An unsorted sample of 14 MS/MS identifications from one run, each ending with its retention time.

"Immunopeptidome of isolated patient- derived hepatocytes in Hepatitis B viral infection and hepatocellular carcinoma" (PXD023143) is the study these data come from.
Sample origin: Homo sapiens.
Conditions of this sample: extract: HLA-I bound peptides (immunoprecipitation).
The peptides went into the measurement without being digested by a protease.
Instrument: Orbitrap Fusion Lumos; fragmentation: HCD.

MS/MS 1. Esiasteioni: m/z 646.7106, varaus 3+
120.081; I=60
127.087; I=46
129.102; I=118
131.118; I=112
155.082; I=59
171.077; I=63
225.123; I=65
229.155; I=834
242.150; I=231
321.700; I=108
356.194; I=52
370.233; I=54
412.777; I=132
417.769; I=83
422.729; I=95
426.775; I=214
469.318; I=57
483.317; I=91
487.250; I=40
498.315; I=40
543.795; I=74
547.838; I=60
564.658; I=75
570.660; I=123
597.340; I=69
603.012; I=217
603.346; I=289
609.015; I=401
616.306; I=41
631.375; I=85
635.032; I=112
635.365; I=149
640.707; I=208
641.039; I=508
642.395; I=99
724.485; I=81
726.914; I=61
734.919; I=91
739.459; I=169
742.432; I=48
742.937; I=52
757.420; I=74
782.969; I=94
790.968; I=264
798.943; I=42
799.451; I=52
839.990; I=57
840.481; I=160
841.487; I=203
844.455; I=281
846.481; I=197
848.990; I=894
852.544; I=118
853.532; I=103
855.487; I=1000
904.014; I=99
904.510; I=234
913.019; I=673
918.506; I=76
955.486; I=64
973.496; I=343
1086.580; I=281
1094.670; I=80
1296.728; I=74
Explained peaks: 225.123 -> b2-NH3, 229.155 -> y2, 242.150 -> b2, 321.700 -> y5²⁺, 356.194 -> b3, 370.233 -> b6²⁺, 417.769 -> b7-H2O²⁺, 422.729 -> y7²⁺, 426.775 -> b7²⁺, 483.317 -> b8²⁺, 487.250 -> y8²⁺, 498.315 -> internal-NVRK, 543.795 -> y9²⁺, 547.838 -> b9²⁺, 609.015 -> y15³⁺, 640.707 -> parent-H2O³⁺, 641.039 -> parent-NH3³⁺, 642.395 -> y5, 726.914 -> b12²⁺, 739.459 -> b6, 742.432 -> y12²⁺, 742.937 -> y12²⁺ isotope, 757.420 -> y6, 782.969 -> y13-H2O²⁺, 790.968 -> b13²⁺, 839.990 -> y14-H2O²⁺, 840.481 -> y14-NH3²⁺, 844.455 -> y7, 846.481 -> b14-H2O²⁺, 848.990 -> y14²⁺, 852.544 -> b7, 855.487 -> b14²⁺, 904.014 -> b15²⁺, 904.510 -> y15-NH3²⁺, 913.019 -> y15²⁺, 955.486 -> y8-H2O, 973.496 -> y8, 1086.580 -> y9, 1094.670 -> b9, 1296.728 -> b11
Leading candidate: IQNVRKILESDRKEPL
Probability correct: 99%
Other contenders: none found
Eluted at 46.2 min

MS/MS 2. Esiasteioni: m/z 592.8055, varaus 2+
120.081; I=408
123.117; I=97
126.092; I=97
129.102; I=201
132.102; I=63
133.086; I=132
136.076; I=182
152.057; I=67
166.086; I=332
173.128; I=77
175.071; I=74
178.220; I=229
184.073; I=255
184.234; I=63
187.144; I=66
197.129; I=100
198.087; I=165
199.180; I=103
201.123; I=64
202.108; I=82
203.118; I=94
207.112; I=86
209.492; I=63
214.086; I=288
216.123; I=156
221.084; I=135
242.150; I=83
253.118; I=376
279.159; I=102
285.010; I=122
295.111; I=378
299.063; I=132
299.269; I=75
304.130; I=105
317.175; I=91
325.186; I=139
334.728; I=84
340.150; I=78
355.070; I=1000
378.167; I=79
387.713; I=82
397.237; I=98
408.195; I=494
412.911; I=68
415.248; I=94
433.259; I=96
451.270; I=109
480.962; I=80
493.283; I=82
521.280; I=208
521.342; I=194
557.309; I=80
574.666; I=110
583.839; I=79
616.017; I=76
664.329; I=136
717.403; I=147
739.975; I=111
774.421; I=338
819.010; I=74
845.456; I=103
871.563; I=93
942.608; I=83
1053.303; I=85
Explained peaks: 120.081 -> immonium F, 166.086 -> y1, 253.118 -> y2, 295.111 -> b2, 325.186 -> internal-PVGA, 340.150 -> y3, 408.195 -> b3, 493.283 -> a4, 521.280 -> b4, 664.329 -> y7, 717.403 -> b6, 774.421 -> b7, 845.456 -> b8
Leading candidate: FM(+15.99)ILPVGASSF
Probability correct: 99%
Other contenders: none found
Eluted at 91.5 min

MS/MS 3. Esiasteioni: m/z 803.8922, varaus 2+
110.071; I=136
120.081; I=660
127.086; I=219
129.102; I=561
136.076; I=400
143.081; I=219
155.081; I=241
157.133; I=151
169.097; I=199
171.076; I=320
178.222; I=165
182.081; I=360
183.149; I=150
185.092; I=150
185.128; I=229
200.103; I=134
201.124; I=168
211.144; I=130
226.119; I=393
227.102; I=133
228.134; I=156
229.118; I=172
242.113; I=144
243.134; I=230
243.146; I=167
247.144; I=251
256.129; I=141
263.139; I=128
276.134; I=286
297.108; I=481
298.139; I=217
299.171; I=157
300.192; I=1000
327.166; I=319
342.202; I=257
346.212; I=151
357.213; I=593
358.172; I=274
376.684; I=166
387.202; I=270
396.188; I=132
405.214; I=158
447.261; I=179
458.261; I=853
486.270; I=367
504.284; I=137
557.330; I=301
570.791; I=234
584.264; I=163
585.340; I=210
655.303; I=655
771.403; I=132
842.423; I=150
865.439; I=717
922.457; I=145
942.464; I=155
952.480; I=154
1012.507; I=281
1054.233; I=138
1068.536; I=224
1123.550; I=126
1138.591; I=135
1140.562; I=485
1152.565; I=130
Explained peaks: 120.081 -> immonium F, 136.076 -> immonium Y, 182.081 -> y1, 226.119 -> b2-NH3, 243.146 -> b2, 297.108 -> y2, 298.139 -> internal-PEA, 299.171 -> internal-QVA, 358.172 -> b3, 376.684 -> b7²⁺, 486.270 -> internal-PIFQ, 570.791 -> b10²⁺, 584.264 -> b5, 585.340 -> internal-PIFQV, 655.303 -> b6, 865.439 -> b8, 952.480 -> y8, 1012.507 -> b9, 1123.550 -> b10-NH3, 1140.562 -> b10, 1152.565 -> y10
Leading candidate: NKDPEAPIFQVADY
Probability correct: 99%
Other contenders: none found
Eluted at 73.3 min

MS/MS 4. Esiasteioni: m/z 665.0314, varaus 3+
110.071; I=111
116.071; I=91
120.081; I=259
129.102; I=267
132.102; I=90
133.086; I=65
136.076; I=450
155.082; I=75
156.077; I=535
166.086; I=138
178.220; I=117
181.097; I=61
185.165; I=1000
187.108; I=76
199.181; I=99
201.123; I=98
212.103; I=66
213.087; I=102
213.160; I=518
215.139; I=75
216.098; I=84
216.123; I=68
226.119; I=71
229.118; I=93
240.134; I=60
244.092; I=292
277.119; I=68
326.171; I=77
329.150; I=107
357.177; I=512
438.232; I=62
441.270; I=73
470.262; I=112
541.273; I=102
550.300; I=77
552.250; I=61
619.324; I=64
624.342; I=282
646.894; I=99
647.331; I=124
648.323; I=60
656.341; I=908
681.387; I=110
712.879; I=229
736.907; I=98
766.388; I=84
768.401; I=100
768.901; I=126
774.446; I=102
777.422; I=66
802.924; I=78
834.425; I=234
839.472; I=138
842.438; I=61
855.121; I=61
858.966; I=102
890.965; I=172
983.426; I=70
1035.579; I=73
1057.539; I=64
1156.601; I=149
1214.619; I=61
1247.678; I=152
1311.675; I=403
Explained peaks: 110.071 -> immonium H, 156.077 -> y1, 185.165 -> a2, 201.123 -> internal-ID-CO, 213.087 -> internal-PD, 213.160 -> b2, 216.098 -> internal-TN, 229.118 -> internal-ID, 244.092 -> internal-DQ, 326.171 -> internal-LPD, 357.177 -> internal-IDQ, 441.270 -> b4, 470.262 -> internal-IIDQ, 541.273 -> y5, 550.300 -> y10²⁺, 624.342 -> y12-CH4SO²⁺, 647.331 -> y12-H2O²⁺, 656.341 -> y12²⁺, 712.879 -> y13²⁺, 768.401 -> y14-NH3²⁺, 768.901 -> y14-NH3²⁺ isotope, 834.425 -> y15²⁺, 839.472 -> y8, 858.966 -> y16-CH4SO²⁺, 890.965 -> y16²⁺, 1214.619 -> y11, 1247.678 -> y12-CH4SO, 1311.675 -> y12
Leading candidate: VIIDQLPDLM(+15.99)GLKATNVH
Probability correct: 99%
Other contenders: none found
Eluted at 72.8 min

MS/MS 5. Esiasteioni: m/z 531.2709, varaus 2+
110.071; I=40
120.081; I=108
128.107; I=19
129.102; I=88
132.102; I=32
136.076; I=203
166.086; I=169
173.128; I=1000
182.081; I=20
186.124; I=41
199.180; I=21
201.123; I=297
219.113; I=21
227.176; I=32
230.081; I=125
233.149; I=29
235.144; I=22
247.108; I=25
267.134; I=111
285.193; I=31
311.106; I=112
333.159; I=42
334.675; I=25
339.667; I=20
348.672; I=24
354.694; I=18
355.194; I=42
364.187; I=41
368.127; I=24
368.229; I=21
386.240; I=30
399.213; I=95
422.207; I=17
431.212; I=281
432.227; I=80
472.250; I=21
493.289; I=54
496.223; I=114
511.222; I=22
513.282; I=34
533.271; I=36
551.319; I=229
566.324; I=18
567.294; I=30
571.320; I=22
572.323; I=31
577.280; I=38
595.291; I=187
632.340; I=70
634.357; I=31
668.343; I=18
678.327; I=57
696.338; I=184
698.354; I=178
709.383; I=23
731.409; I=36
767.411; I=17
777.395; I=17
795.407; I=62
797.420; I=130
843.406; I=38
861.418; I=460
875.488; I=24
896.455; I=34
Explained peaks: 120.081 -> immonium F, 136.076 -> immonium Y, 166.086 -> y1, 173.128 -> a2, 186.124 -> internal-GK, 201.123 -> b2, 267.134 -> y2, 285.193 -> internal-GKV, 311.106 -> internal-YM(+15.99), 333.159 -> internal-M(+15.99)GK, 339.667 -> b6-H2O²⁺, 348.672 -> b6²⁺, 364.187 -> b3, 368.127 -> internal-YM(+15.99)G, 386.240 -> internal-GKVT, 399.213 -> y7-CH4SO²⁺, 422.207 -> y7-H2O²⁺, 431.212 -> y7²⁺, 432.227 -> internal-M(+15.99)GKV, 496.223 -> internal-YM(+15.99)GK, 511.222 -> b4, 551.319 -> y5, 632.340 -> b6-CH4SO, 634.357 -> y6-CH4SO, 668.343 -> a6, 678.327 -> b6-H2O, 696.338 -> b6, 698.354 -> y6, 731.409 -> b7-CH4SO, 767.411 -> a7, 777.395 -> b7-H2O, 795.407 -> b7, 797.420 -> y7-CH4SO, 843.406 -> y7-H2O, 861.418 -> y7, 896.455 -> b8
Leading candidate: TVYM(+15.99)GKVTF
Probability correct: 99%
Other contenders: none found
Eluted at 52.6 min

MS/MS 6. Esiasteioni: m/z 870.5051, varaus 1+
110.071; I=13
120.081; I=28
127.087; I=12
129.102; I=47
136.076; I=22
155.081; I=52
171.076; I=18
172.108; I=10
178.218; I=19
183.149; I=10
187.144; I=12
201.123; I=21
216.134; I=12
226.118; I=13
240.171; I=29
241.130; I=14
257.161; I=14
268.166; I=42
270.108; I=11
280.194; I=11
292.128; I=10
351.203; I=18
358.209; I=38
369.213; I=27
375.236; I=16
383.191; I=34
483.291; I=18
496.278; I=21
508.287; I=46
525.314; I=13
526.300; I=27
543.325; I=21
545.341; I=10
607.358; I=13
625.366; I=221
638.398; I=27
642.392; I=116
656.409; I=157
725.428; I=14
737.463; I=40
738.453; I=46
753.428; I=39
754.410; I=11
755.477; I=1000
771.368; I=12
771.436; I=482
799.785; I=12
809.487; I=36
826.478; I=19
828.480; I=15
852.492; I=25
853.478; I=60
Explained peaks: 127.087 -> internal-PG-CO, 155.081 -> internal-PG, 201.123 -> a2, 268.166 -> internal-LPG, 369.213 -> internal-PGIT, 375.236 -> y3, 383.191 -> b4, 496.278 -> b5, 525.314 -> internal-PGITR, 545.341 -> y5, 625.366 -> y6-NH3, 642.392 -> y6, 725.428 -> a7, 737.463 -> y7-H2O, 738.453 -> y7-NH3, 753.428 -> b7, 755.477 -> y7, 852.492 -> parent-H2O, 853.478 -> parent-NH3
Leading candidate: DLPGITRV
Probability correct: 99%
Other contenders: none found
Eluted at 80.5 min

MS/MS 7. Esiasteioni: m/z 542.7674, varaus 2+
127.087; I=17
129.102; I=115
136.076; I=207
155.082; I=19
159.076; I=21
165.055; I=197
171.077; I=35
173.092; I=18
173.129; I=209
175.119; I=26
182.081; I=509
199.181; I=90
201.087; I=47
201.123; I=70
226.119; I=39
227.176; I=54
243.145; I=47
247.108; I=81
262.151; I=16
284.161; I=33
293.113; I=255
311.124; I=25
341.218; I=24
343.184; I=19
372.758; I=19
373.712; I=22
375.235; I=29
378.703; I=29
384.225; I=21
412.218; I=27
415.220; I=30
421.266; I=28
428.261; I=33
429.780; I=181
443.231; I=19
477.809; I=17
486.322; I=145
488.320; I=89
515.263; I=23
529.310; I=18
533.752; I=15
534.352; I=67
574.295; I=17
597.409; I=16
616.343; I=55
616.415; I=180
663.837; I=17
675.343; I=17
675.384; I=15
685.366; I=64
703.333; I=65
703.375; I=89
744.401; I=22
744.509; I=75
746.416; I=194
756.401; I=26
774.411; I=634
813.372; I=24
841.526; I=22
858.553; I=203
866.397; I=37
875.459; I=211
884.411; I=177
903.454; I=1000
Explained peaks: 136.076 -> immonium Y, 159.076 -> internal-SA, 173.092 -> internal-AE-CO, 173.129 -> a2, 182.081 -> y1, 201.087 -> internal-AE, 201.123 -> b2, 293.113 -> y2-H2O, 311.124 -> y2, 343.184 -> b7-H2O²⁺, 378.703 -> b8-H2O²⁺, 428.261 -> b4, 529.310 -> b5, 616.343 -> b6, 685.366 -> b7-H2O, 703.375 -> b7, 746.416 -> a8, 756.401 -> b8-H2O, 774.411 -> b8, 813.372 -> y7, 866.397 -> y8-H2O, 875.459 -> a9, 884.411 -> y8, 903.454 -> b9
Leading candidate: SLARTSSAEY
Probability correct: 99%
Other contenders: none found
Eluted at 33.0 min

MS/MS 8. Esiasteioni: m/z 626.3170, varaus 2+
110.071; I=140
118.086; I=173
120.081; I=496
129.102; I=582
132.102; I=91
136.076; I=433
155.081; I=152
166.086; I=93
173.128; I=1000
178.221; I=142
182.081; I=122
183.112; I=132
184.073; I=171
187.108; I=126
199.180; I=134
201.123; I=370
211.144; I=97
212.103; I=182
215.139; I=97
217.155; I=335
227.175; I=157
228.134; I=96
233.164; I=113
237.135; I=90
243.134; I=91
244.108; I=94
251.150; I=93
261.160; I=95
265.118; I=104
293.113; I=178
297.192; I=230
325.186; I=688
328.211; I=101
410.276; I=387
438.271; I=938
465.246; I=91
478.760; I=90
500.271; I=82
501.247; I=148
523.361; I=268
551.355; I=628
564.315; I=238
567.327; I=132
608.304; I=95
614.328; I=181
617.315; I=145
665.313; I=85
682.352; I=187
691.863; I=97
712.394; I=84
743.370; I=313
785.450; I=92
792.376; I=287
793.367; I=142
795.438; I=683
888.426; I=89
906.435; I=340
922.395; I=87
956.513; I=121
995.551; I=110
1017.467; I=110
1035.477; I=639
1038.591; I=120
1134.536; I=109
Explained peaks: 118.086 -> y1, 136.076 -> immonium Y, 217.155 -> y2, 244.108 -> b2, 500.271 -> internal-KEIE, 501.247 -> b4, 614.328 -> b5, 617.315 -> parent-H2O²⁺, 743.370 -> b6, 888.426 -> b7-H2O, 906.435 -> b7, 1017.467 -> b8-H2O, 1035.477 -> b8, 1134.536 -> b9
Leading candidate: GWKEIEYEVV
Probability correct: 99%
Other contenders: none found
Eluted at 69.0 min

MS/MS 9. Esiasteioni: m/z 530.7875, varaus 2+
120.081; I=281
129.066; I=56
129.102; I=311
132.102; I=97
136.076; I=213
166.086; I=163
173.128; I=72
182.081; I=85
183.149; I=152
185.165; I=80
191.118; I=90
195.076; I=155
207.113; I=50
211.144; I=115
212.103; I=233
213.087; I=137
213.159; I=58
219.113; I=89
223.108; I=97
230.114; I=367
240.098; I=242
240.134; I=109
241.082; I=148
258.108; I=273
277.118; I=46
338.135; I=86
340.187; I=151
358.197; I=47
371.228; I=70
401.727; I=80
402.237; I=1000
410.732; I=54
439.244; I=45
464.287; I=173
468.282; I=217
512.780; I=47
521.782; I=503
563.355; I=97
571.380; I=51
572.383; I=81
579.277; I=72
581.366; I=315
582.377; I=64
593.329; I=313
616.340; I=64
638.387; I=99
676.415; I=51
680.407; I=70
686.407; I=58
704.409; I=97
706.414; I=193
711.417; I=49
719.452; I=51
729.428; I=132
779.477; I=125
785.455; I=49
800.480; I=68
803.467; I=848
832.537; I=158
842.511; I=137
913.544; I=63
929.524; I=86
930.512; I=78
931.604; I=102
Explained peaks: 120.081 -> immonium F, 166.086 -> y1, 183.149 -> internal-PL-CO, 211.144 -> internal-PL, 223.108 -> y2, 230.114 -> a2, 240.098 -> b2-H2O, 241.082 -> b2-NH3, 258.108 -> b2, 338.135 -> b3-NH3, 340.187 -> internal-EPL, 371.228 -> internal-LEK, 402.237 -> y7²⁺, 410.732 -> b7-H2O²⁺, 439.244 -> b8-H2O²⁺, 464.287 -> y4, 468.282 -> internal-PLEK, 521.782 -> parent-H2O²⁺, 579.277 -> b5-H2O, 581.366 -> internal-PLEKL, 593.329 -> y5, 638.387 -> internal-PLEKLG, 706.414 -> y6, 785.455 -> y7-H2O, 803.467 -> y7
Leading candidate: QEPLEKLGF
Probability correct: 99%
Other contenders: none found
Eluted at 67.8 min

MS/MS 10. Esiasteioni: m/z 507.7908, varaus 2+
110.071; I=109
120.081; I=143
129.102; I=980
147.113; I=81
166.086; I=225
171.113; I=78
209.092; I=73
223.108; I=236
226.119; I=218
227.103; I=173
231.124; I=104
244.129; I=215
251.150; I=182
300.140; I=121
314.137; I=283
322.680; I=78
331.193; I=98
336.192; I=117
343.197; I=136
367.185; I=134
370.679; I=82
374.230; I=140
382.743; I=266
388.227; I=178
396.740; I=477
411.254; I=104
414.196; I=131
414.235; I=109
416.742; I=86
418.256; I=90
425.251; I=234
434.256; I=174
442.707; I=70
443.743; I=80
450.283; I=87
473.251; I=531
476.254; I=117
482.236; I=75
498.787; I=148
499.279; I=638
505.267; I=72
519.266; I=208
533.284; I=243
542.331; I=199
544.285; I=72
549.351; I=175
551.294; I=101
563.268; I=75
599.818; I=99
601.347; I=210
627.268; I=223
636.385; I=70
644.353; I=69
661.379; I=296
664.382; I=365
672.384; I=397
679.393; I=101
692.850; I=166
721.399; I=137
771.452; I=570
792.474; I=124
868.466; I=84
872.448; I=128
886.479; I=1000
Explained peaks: 110.071 -> immonium H, 120.081 -> immonium F, 166.086 -> y1, 171.113 -> internal-VA, 223.108 -> y2, 226.119 -> b2-H2O, 227.103 -> b2-NH3, 244.129 -> b2, 251.150 -> internal-HL, 331.193 -> b6-H2O²⁺, 336.192 -> y3, 343.197 -> b3, 388.227 -> b7-NH3²⁺, 396.740 -> b7²⁺, 414.235 -> b4, 416.742 -> b8-NH3²⁺, 425.251 -> b8²⁺, 443.743 -> y8²⁺, 450.283 -> internal-AKHL, 473.251 -> y4, 498.787 -> parent-H2O²⁺, 499.279 -> parent-NH3²⁺, 542.331 -> b5, 601.347 -> y5, 661.379 -> b6-H2O, 672.384 -> y6, 679.393 -> b6, 771.452 -> y7, 792.474 -> b7, 868.466 -> y8-H2O, 886.479 -> y8
Leading candidate: KDVAKHLGF
Probability correct: 99%
Other contenders: none found
Eluted at 36.2 min

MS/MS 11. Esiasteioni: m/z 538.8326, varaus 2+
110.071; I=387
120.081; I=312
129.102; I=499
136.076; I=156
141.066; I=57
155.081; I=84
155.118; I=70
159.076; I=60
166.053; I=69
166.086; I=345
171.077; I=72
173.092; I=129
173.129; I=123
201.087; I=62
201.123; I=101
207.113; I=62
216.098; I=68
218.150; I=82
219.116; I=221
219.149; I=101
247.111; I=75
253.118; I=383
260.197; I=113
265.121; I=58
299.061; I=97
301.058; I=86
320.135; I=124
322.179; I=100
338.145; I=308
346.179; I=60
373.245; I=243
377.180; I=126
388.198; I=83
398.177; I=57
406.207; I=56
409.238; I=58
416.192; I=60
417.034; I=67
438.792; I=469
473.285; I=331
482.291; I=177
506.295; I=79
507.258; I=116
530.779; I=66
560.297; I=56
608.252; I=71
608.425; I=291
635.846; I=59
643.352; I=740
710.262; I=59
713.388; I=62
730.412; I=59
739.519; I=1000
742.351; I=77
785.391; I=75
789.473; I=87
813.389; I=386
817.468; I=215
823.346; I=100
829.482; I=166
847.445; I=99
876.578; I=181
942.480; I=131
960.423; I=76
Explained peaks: 110.071 -> immonium H, 173.092 -> a2, 201.087 -> b2, 260.197 -> y2, 320.135 -> b3-H2O, 338.145 -> b3, 409.238 -> b7²⁺, 438.792 -> y7²⁺, 473.285 -> b8²⁺, 608.425 -> internal-PRLLK, 739.519 -> y6, 789.473 -> a7, 817.468 -> b7, 876.578 -> y7
Leading candidate: AEHPRLLKL
Probability correct: 99%
Other contenders: none found
Eluted at 42.4 min

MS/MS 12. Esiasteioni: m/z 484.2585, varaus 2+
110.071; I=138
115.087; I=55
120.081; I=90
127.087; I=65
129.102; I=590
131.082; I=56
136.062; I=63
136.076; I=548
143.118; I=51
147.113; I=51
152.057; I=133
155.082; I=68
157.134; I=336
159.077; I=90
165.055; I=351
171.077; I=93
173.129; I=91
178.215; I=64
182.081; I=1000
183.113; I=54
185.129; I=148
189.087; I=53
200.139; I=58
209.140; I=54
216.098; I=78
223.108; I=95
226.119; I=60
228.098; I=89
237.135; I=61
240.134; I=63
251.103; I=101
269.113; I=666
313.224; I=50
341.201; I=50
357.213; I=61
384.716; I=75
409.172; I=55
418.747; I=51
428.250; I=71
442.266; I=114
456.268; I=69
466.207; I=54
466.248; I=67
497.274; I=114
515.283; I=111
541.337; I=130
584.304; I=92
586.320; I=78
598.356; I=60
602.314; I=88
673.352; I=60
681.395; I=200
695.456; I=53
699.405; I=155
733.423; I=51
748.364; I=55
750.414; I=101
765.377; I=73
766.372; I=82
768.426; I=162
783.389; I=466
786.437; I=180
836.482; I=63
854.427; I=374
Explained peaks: 131.082 -> internal-GT-CO, 136.076 -> immonium Y, 157.134 -> a2, 159.077 -> internal-GT, 171.077 -> internal-TS-H2O, 182.081 -> y1, 185.129 -> b2, 189.087 -> internal-TS, 200.139 -> internal-AK, 251.103 -> y2-H2O, 269.113 -> y2, 313.224 -> b3, 341.201 -> b7-H2O²⁺, 357.213 -> internal-KEV, 384.716 -> b8-H2O²⁺, 409.172 -> y4-H2O, 428.250 -> internal-AKEV, 442.266 -> b4, 541.337 -> b5, 598.356 -> b6, 681.395 -> b7-H2O, 699.405 -> b7, 765.377 -> y7-H2O, 768.426 -> b8-H2O, 783.389 -> y7, 786.437 -> b8, 854.427 -> y8
Leading candidate: LAKEVGTSY
Probability correct: 99%
Other contenders: none found
Eluted at 34.8 min

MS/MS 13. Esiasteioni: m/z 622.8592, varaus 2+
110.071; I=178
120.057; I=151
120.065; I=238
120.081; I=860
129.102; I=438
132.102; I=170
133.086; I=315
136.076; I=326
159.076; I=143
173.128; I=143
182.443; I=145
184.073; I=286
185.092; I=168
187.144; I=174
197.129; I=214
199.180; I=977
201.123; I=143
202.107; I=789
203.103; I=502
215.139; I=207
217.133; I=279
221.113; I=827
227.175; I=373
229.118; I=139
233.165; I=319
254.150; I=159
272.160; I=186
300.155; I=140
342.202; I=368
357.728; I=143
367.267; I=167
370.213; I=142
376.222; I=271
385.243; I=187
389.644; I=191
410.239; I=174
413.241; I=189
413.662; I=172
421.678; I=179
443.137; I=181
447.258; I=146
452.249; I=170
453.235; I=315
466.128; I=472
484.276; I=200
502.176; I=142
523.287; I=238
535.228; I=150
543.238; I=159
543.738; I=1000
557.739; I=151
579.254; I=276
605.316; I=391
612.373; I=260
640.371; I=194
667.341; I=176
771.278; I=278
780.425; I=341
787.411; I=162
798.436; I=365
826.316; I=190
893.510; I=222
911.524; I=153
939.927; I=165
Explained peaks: 120.065 -> y1, 199.180 -> a2, 203.103 -> y2-H2O, 221.113 -> y2, 227.175 -> b2, 254.150 -> internal-ASL-H2O, 272.160 -> internal-ASL, 300.155 -> internal-LDA, 342.202 -> b3, 385.243 -> a4, 413.241 -> b4, 484.276 -> b5, 523.287 -> b6-H2O, 612.373 -> a7, 640.371 -> b7, 780.425 -> b9-H2O, 798.436 -> b9, 893.510 -> b10-H2O, 911.524 -> b10
Leading candidate: LLDAAGVASLLTT
Probability correct: 99%
Other contenders: none found
Eluted at 92.9 min

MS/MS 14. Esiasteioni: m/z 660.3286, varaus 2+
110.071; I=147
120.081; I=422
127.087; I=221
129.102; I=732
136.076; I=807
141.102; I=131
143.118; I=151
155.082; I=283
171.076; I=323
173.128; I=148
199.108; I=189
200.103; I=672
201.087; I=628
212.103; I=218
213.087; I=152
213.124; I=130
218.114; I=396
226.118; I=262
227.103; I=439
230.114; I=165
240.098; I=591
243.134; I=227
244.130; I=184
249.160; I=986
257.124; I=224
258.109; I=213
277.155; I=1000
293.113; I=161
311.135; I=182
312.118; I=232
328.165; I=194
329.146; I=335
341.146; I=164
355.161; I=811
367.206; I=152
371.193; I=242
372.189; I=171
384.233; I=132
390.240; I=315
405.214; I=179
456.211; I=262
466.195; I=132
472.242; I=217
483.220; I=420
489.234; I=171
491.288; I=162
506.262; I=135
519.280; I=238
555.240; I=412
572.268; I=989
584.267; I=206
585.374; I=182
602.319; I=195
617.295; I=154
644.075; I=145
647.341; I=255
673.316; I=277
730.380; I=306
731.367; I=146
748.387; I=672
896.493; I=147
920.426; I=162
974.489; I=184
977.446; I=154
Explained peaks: 136.076 -> immonium Y, 199.108 -> internal-TP, 200.103 -> y2-H2O, 201.087 -> y2-NH3, 212.103 -> internal-QT-H2O, 218.114 -> y2, 227.103 -> internal-PE, 230.114 -> internal-QT, 240.098 -> internal-EQ-H2O, 243.134 -> internal-LE, 249.160 -> a2, 257.124 -> internal-QQ, 258.109 -> internal-EQ, 277.155 -> b2, 329.146 -> y3-NH3, 355.161 -> internal-PEQ, 371.193 -> internal-LEQ, 390.240 -> b3, 456.211 -> internal-EQTP, 472.242 -> internal-LEQT, 483.220 -> internal-PEQQ, 491.288 -> a4, 519.280 -> b4, 555.240 -> y5-NH3, 572.268 -> y5, 647.341 -> b5, 673.316 -> y6, 730.380 -> b6-H2O, 731.367 -> b6-NH3, 748.387 -> b6, 974.489 -> b8
Leading candidate: YLLEQTPEQQA
Probability correct: 99%
Other contenders: none found
Eluted at 56.2 min